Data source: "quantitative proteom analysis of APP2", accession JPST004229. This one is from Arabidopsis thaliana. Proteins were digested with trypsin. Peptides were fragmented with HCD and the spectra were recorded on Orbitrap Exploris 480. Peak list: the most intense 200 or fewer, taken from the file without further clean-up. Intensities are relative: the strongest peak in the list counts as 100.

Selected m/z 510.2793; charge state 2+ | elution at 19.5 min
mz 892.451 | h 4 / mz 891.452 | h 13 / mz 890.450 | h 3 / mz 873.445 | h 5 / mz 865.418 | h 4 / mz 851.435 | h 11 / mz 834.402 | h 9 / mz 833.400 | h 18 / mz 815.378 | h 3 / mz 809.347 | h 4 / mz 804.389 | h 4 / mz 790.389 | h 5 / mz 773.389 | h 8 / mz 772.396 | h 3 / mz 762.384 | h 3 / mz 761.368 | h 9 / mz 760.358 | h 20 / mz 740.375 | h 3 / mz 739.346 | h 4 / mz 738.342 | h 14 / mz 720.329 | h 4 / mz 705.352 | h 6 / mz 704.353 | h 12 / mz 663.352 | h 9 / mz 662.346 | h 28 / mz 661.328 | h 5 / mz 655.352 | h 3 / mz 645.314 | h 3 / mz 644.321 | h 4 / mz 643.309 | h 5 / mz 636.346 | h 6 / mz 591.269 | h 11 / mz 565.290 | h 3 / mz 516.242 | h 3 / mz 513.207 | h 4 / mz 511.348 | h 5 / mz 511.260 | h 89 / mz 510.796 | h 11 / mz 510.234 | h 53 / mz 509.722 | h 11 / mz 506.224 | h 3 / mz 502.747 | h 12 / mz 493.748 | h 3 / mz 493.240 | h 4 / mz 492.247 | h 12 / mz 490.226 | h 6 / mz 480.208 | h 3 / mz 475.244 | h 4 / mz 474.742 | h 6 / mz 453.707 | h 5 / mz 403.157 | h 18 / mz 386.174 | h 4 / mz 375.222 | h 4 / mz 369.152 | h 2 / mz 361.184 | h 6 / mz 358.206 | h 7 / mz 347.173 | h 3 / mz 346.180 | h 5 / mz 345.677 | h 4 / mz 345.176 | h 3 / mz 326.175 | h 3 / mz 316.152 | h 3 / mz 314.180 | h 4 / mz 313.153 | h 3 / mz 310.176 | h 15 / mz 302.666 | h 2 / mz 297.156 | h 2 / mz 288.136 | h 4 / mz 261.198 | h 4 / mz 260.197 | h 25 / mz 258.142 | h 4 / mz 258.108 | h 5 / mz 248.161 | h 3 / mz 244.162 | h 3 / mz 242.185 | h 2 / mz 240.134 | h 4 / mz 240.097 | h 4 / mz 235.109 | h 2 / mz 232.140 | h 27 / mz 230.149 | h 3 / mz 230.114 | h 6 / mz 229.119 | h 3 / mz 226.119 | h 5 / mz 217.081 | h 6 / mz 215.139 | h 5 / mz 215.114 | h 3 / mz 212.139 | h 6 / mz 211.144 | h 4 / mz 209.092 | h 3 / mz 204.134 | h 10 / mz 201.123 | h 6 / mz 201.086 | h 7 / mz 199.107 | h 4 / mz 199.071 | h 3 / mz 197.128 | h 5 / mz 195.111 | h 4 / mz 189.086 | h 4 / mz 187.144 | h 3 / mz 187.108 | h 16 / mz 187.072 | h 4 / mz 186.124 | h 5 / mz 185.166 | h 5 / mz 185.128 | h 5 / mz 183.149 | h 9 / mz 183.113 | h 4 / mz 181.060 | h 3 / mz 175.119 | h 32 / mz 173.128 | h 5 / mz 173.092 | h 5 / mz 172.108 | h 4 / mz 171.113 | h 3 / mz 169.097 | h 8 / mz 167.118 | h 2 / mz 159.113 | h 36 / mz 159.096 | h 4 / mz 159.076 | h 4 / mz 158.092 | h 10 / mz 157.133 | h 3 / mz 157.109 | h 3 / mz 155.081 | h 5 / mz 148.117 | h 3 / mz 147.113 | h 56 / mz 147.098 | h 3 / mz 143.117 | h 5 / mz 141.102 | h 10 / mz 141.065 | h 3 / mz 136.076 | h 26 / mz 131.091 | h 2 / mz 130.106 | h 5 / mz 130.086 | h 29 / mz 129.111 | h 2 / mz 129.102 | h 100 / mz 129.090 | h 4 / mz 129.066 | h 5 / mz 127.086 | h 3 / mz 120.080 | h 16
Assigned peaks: 147.113 [y1+] | 260.197 [y2+] | 375.222 [y3+] | 565.290 [y4+] | 662.346 [y5+] | 891.452 [y7+] | 230.149 [b2+] | 358.206 [b3+] | 760.358 [b6+] | 873.445 [b7+] | 129.102 [y1-H2O+] | 130.086 [y1-NH3+] | 242.185 [y2-H2O+] | 645.314 [y5-NH3+] | 772.396 [y6-H2O+] | 773.389 [y6-NH3+] | 212.139 [b2-H2O+] | 403.157 [int. PW[+3.9949]D] | 516.242 [int. PW[+3.9949]DI] | 130.106 [y1-H2O+ isotope] | 131.091 [y1-NH3+ isotope] | 148.117 [y1+ isotope] | 261.198 [y2+ isotope] | 663.352 [y5+ isotope] | 761.368 [b6+ isotope] | 892.451 [y7+ isotope]
Hits:
* KTQPW[+3.9949]DIK - 0.90
Modified residues: oxidation to kynurenine on W5 | Formula: C46H74N12O14 | Mass error: -0.7 ppm | Intensity explained: 31% | Order taken from the database: none